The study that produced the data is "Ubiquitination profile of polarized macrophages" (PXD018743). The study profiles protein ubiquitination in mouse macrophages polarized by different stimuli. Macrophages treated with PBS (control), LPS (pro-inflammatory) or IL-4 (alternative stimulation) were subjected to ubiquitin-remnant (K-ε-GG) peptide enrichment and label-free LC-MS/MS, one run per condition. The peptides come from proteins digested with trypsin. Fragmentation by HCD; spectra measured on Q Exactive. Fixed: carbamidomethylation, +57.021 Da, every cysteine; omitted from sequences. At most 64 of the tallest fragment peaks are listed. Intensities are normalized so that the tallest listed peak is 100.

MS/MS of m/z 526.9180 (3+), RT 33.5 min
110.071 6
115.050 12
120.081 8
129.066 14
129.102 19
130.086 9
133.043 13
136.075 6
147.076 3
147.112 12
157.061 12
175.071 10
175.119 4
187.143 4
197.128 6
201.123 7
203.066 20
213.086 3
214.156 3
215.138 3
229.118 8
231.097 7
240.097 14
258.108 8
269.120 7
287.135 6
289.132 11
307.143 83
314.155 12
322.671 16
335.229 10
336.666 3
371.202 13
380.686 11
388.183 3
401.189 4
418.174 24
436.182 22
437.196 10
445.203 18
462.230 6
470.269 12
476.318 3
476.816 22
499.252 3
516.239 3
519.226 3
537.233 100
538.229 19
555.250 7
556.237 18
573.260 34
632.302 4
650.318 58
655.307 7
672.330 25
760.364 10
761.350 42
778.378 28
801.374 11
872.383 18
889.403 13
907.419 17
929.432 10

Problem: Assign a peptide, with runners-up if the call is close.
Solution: SDK[+114.0429]QVEQLTECK
Assignment confidence: very strong

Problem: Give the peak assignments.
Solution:
147.112 y1+
307.143 y2+
436.182 y3+
537.233 y4+
269.120 y4++
650.318 y5+
778.378 y6+
907.419 y7+
203.066 b2+
445.203 b3+
573.260 b4+
287.135 b4++
672.330 b5+
336.666 b5++
801.374 b6+
401.189 b6++
929.432 b7+
129.102 y1-H2O+
130.086 y1-NH3+
289.132 y2-H2O+
418.174 y3-H2O+
519.226 y4-H2O+
632.302 y5-H2O+
760.364 y6-H2O+
761.350 y6-NH3+
380.686 y6-H2O++
889.403 y7-H2O+
555.250 b4-H2O+
556.237 b4-NH3+
655.307 b5-NH3+
175.071 a2+
187.143 int. LT-CO
197.128 int. LT-H2O
201.123 int. VE-CO
213.086 int. TE-H2O
215.138 int. LT
229.118 int. VE
231.097 int. TE
240.097 int. EQ-H2O
258.108 int. EQ
371.202 int. K[+114.0429]Q
470.269 int. K[+114.0429]QV
133.043 imm. C(cam)

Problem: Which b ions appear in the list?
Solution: b2, b3, b4, b5, b6 and b7.

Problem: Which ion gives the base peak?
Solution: The m/z 537.233 peak is y4+, meaning the last 4 residues (TECK), charge 1+.

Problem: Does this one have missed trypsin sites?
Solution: None.

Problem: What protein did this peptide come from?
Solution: Gamma-parvin (Parvg, Q9ERD8), residues 176 to 187.